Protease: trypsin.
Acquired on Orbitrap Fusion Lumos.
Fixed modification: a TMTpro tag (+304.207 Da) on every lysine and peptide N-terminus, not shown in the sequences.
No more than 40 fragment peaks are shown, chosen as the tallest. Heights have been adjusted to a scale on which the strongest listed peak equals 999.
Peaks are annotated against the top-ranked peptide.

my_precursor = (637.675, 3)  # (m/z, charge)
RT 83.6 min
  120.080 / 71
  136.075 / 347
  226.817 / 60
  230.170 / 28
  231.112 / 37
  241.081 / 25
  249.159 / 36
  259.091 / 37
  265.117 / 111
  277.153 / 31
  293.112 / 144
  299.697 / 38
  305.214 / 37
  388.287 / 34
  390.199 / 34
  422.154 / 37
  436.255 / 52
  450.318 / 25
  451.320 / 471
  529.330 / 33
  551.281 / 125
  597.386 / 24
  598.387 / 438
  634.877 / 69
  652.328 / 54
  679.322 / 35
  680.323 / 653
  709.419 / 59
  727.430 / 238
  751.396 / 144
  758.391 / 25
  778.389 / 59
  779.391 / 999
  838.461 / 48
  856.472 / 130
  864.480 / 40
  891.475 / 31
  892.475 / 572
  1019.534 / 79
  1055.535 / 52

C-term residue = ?
K, that is, lysine.

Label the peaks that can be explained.
120.080	immonium F
136.075	immonium Y
241.081	EE-H2O internal
249.159	IY-CO internal
259.091	EE internal
265.117	YE-CO internal
277.153	IY internal
293.112	YE internal
299.697	y2++
305.214	whole tag
422.154	YEE internal
436.255	b1
451.320	y1
551.281	b2
598.387	y2
652.328	a3
680.323	b3
709.419	y3-H2O
727.430	y3
751.396	a4
779.391	b4
838.461	y4-H2O
856.472	y4
864.480	a5
892.475	b5
1019.534	y5
1055.535	b6

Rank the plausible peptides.
  MDEVIYEEFK (confident)

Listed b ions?
b1, b2, b3, b4, b5 and b6.

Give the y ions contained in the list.
y1, y2, y3, y4 and y5.

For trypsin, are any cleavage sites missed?
There are none.